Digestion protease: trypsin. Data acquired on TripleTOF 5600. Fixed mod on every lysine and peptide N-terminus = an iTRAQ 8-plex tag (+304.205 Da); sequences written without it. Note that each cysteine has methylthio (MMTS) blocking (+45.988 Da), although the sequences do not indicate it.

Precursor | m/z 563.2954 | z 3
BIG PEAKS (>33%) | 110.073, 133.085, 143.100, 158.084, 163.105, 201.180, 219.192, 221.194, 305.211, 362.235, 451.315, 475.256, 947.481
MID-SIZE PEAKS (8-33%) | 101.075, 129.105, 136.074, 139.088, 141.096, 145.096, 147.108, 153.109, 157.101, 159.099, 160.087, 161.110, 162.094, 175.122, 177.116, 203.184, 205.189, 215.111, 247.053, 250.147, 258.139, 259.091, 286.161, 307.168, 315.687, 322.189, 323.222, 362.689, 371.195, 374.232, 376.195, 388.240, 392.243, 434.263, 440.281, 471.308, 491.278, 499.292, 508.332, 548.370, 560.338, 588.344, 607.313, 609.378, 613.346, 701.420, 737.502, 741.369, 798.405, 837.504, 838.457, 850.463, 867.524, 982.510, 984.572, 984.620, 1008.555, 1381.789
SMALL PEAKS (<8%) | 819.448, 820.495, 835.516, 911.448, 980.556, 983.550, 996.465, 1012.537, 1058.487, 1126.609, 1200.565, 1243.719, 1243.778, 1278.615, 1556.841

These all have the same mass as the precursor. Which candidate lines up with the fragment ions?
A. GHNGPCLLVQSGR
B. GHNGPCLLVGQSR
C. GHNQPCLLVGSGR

Result: C, GHNQPCLLVGSGR. Count the b and y ions that match: 7 for A, 6 for B and 15 for C.

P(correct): 99%
Labelled peaks:
| m/z | ion |
|---|---|
| 110.073 | Imm-H |
| 160.087 | y3^2 |
| 175.122 | y1 |
| 215.111 | y2-17 |
| 250.147 | b2^2 |
| 286.161 | y6-17^2 |
| 305.211 | whole tag |
| 307.168 | b3^2 |
| 362.235 | b1 |
| 362.689 | b4-17^2 |
| 371.195 | b4^2 |
| 376.195 | y4 |
| 475.256 | y5 |
| 499.292 | b2 |
| 588.344 | y6 |
| 607.313 | b8^2 |
| 613.346 | b3 |
| 701.420 | y7 |
| 838.457 | b5 |
| 947.481 | y9 |